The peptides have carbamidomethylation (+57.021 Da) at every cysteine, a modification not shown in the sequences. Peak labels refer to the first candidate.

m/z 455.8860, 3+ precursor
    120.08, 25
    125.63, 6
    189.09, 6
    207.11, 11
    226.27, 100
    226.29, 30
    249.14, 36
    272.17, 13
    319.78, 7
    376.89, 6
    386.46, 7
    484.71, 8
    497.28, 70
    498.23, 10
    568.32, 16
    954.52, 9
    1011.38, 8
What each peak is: F immonium = 120.08 | a2 = 207.11 | y4++ = 249.14 | y2 = 272.17 | y4 = 497.28 | y5 = 568.32
Proposed sequence: FSFSEAEAPQPR
Conf.: very likely, 90%
PTMs: none; Molecular formula: C61H88N16O20; Theoretical neutral mass: 1364.6361 Da; Matched intensity: 46%; Bond coverage: 3 of 11; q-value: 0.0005; From protein: UDP-3-O-acyl-N-acetylglucosamine deacetylase (CHLRE_16g653350v5, A0A2K3CSZ9); Taxon: Chlamydomonas reinhardtii; Stretches of unproven order: F1-E7, P9-Q10, P11-R12

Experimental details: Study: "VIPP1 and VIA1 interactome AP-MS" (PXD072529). Species in the dataset: Synechocystis sp. PCC 6803 and Chlamydomonas reinhardtii. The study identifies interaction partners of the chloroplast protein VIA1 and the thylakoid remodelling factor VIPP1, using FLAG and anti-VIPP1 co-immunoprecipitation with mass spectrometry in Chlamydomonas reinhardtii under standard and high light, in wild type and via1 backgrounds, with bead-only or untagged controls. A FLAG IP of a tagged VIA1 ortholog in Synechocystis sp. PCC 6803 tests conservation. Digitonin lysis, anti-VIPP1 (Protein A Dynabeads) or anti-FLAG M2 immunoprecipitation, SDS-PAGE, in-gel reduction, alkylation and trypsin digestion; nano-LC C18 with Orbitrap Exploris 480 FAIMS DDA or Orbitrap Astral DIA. Recorded for this sample: extract: co-immunoprecipitation eluate, in-gel trypsin digest. Protein digestion was performed with trypsin. The spectra were recorded with HCD fragmentation.